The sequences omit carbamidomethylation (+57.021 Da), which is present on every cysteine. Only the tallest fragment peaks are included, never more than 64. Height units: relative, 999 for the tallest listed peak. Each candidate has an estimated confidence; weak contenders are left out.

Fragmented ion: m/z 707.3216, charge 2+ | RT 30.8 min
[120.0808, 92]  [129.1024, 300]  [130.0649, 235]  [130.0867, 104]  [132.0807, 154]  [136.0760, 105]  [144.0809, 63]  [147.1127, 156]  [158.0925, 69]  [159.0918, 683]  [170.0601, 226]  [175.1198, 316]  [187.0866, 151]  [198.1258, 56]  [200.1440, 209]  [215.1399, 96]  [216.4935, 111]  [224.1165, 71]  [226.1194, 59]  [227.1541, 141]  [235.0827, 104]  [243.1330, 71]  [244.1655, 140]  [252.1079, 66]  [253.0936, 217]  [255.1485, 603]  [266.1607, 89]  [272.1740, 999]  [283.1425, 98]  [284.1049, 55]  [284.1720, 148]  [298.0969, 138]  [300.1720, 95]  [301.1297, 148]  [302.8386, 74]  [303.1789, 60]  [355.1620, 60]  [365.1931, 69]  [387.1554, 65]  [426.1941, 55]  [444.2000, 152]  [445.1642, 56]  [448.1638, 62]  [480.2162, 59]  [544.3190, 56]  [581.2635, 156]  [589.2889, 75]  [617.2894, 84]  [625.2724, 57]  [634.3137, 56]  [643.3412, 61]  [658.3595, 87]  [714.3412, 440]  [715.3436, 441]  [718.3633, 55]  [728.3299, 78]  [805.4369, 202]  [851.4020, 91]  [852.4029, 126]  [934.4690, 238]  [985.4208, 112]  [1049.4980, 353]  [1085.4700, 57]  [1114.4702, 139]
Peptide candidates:
  WLEEQFHCHK [almost certain, 99%]
Molecular formula: C64H88N18O17S
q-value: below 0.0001
Protein match: dTDP-4-amino-4,6-dideoxygalactose transaminase (rffA, B4F1W4)
Position in protein: 39-48
Species: Proteus mirabilis
Order not fixed by the main ion series: W1-L2, E4-Q5
Fragment ions: a2 = 272.1740 | imm(W) = 159.0918 | y1-H2O = 129.1024 | y4 = 581.2635 | y1 = 147.1127 | y3 = 444.2000 | y2 = 284.1720 | y8 = 1114.4702 | y7 = 985.4208 | y1-NH3 = 130.0867 | b2 = 300.1720 | imm(F) = 120.0808 | y2-H2O = 266.1607 | y5 = 728.3299 | b9-H2O²⁺ = 625.2724 | FHC internal = 445.1642 | y3-H2O = 426.1941
Probably mixed in: WNM[+15.9949]LHPSEEPR (2+), giving y1 = 175.1198 | b2 = 301.1297 | b3 = 448.1638 | y5 = 617.2894 | y6 = 714.3412 | y7 = 851.4020

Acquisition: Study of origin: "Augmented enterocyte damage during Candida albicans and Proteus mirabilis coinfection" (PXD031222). Species listed for the study: Candida albicans and Proteus mirabilis HI4320. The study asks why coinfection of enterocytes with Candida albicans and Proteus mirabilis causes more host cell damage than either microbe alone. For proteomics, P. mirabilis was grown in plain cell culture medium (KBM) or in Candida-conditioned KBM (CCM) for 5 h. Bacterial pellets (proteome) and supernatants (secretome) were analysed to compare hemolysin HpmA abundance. Cleavage enzyme: trypsin. The instrument used was Q Exactive HF.